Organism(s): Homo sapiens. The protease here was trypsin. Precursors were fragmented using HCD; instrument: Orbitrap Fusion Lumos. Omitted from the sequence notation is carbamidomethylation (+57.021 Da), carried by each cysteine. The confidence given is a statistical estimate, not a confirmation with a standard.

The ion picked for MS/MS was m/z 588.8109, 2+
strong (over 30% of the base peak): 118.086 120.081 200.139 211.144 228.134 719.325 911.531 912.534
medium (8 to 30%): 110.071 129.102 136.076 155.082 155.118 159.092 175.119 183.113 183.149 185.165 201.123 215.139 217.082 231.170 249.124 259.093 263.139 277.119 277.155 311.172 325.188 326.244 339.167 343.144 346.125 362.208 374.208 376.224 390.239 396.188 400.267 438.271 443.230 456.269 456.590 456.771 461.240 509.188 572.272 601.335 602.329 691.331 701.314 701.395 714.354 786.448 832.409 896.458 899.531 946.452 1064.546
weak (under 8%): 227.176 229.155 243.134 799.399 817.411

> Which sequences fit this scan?
NLPIYSEEIV
ID confidence: secure, 99%
Could also be: none found

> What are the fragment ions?
118.086 y1+
231.170 y2+
228.134 b2+
325.188 b3+
438.271 b4+
601.335 b5+
817.411 b7+
946.452 b8+
799.399 b7-H2O+
200.139 a2+
346.125 internal SEE
374.208 internal PIY
461.240 internal PIYS
509.188 internal YSEE
719.325 internal PIYSEE
136.076 Imm-Y

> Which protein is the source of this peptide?
Myosin-9 (MYH9, P35579), residues 126 to 135.

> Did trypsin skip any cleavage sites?
None were missed.

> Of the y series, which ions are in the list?
y1 and y2.